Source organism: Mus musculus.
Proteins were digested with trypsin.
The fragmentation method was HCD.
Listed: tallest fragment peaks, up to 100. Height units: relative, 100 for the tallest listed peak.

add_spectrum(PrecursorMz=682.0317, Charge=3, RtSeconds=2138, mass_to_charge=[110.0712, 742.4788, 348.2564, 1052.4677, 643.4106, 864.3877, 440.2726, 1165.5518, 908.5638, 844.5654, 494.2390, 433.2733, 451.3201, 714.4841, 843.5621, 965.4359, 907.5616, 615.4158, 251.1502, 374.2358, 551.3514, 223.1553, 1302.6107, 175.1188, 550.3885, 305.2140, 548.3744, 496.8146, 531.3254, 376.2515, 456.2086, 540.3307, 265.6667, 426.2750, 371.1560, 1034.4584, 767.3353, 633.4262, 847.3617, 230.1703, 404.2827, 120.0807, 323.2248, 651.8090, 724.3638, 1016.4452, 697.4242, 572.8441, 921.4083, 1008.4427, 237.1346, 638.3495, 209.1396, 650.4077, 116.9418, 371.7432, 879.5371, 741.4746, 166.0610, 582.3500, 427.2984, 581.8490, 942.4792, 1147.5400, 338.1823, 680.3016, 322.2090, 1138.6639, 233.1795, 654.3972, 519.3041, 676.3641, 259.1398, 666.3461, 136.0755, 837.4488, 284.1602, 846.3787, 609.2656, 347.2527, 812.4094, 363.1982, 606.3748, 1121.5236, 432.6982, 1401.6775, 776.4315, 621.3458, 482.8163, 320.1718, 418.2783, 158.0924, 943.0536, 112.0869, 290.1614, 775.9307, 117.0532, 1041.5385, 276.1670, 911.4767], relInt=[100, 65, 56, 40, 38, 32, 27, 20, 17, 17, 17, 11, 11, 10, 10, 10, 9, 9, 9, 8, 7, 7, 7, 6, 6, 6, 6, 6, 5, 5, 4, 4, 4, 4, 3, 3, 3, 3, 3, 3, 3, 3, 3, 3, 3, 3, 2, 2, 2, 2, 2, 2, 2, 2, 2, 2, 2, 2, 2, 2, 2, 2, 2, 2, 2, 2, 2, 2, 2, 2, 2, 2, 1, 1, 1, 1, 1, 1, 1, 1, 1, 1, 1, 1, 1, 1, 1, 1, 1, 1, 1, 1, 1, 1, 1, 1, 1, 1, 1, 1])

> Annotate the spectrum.
110.0712 = imm H, 742.4788 = b5, 348.2564 = a1, 1052.4677 = y10, 643.4106 = b4, 864.3877 = y8, 440.2726 = b6^2, 1165.5518 = y11, 494.2390 = y4, 433.2733 = b2, 714.4841 = a5, 965.4359 = y9, 615.4158 = a4, 251.1502 = int(HL), 223.1553 = int(HL-CO), 1302.6107 = y12, 175.1188 = y1, 305.2140 = tag ion, 496.8146 = b7^2, 531.3254 = b8-H2O^2, 376.2515 = b1, 540.3307 = b8^2, 371.1560 = int(PSAD), 1034.4584 = y10-H2O, 767.3353 = y7, 847.3617 = y8-NH3, 651.8090 = y12^2, 237.1346 = int(VH), 209.1396 = int(VH-CO), 879.5371 = b6, 582.3500 = b9-H2O^2 M+1, 581.8490 = b9-H2O^2, 1147.5400 = y11-H2O, 338.1823 = int(HLS), 680.3016 = y6, 259.1398 = y2-NH3, 846.3787 = y8-H2O, 609.2656 = y5, 363.1982 = y3, 432.6982 = y8^2, 1401.6775 = y13, 776.4315 = b13^2 M+1, 320.1718 = int(HLS-H2O), 158.0924 = y1-NH3, 112.0869 = imm R-NH3, 775.9307 = b13^2, 276.1670 = y2

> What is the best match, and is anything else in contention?
1) [+304.2071]-AGPLVHLSTPSADMSTR: 99%

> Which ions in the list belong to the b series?
b1, b2, b4, b5, b6, b7, b8 and b13.

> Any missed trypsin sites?
Missed cleavages: none.

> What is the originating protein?
Methylcrotonoyl-CoA carboxylase subunit alpha, mitochondrial (Mccc1, Q99MR8), residues 395 to 411.